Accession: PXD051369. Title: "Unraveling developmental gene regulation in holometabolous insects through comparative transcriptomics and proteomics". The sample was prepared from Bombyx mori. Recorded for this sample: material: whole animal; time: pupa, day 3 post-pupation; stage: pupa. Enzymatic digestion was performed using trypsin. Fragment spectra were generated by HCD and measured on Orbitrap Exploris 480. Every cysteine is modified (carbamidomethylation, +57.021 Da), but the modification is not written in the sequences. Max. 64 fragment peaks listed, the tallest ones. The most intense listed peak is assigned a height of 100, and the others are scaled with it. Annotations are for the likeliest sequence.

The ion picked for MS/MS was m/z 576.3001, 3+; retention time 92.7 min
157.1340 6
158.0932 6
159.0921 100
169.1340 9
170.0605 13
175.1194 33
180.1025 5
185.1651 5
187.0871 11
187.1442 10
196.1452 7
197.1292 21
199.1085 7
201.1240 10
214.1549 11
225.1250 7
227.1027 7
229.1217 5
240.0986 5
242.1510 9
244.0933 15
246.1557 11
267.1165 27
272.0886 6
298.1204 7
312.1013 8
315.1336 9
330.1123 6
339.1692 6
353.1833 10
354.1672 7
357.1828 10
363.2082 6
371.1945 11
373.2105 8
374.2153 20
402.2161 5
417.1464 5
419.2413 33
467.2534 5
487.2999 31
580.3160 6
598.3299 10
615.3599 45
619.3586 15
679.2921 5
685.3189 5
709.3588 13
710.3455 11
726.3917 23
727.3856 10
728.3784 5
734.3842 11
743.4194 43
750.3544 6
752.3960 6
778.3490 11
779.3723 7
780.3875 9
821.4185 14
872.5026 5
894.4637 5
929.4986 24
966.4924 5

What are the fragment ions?
175.12 -> y1 +R, 246.16 -> y2 +A, 374.22 -> y3 +Q, 487.30 -> y4 +L, 615.36 -> y5 +Q, 743.42 -> y6 +Q, 929.50 -> y7 +W, 242.15 -> b2 +QI, 371.19 -> b3 +E, 158.09 -> y1-NH3, 726.39 -> y6-NH3, 225.13 -> b2-NH3, 353.18 -> b3-H2O, 354.17 -> b3-NH3, 467.25 -> b4-NH3, 580.32 -> b5-H2O, 709.36 -> b6-H2O, 710.35 -> b6-NH3, 780.39 -> b7-H2O, 214.15 -> a2, 244.09 -> int NE, 315.13 -> int NEA, 159.09 -> Imm-W

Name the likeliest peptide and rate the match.
QIEINEAWQQLQAR - very strong

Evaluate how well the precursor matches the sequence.
By calculation the m/z is 576.3006, which means an error of -0.8 ppm.

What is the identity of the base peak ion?
m/z 159.0921 is labelled Imm-W, which refers to the immonium ion of tryptophan.